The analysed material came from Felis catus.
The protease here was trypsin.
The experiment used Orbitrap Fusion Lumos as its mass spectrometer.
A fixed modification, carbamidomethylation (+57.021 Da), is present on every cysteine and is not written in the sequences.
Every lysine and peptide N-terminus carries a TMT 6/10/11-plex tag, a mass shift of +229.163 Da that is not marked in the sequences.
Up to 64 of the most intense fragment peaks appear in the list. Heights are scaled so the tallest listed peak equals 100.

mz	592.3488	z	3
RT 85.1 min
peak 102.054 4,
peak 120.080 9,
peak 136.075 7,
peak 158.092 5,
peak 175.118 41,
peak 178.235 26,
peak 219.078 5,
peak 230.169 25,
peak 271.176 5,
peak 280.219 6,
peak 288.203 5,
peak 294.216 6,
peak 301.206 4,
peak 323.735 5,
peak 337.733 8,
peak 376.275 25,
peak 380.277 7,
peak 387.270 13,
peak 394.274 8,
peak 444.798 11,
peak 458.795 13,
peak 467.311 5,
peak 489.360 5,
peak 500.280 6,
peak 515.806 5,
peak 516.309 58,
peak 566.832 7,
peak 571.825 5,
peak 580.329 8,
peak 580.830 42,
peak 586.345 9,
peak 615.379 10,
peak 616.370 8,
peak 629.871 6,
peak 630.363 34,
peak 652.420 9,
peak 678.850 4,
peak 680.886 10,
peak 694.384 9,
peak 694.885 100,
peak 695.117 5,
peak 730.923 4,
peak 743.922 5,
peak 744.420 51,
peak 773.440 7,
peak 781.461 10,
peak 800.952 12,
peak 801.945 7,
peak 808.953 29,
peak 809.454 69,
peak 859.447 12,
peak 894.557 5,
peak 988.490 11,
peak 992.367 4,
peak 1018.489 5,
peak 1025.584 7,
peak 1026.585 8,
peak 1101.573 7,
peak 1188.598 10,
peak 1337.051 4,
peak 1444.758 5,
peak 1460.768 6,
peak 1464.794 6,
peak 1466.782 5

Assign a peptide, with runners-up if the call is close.
KSLEDEVEVLR
Match confidence: very high

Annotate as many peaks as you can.
175.118 = y1, 288.203 = y2, 387.270 = y3, 516.309 = y4, 615.379 = y5, 744.420 = y6, 859.447 = y7, 988.490 = y8, 1101.573 = y9, 1188.598 = y10, 294.216 = b1^2, 337.733 = b2^2, 394.274 = b3^2, 458.795 = b4^2, 580.830 = b6^2, 630.363 = b7^2, 694.885 = b8^2, 800.952 = b10^2, 158.092 = y1-17, 271.176 = y2-17, 571.825 = b6-18^2, 586.345 = p-18^3, 102.054 = immonium E, 230.169 = intact tag

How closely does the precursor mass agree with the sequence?
The expected m/z is 592.3487, making the error +0.2 ppm.

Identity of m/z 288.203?
The ion observed at m/z 288.203 is y2. It represents the last 2 residues (LR), charge 1+.

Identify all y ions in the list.
y1, y2, y3, y4, y5, y6, y7, y8, y9 and y10.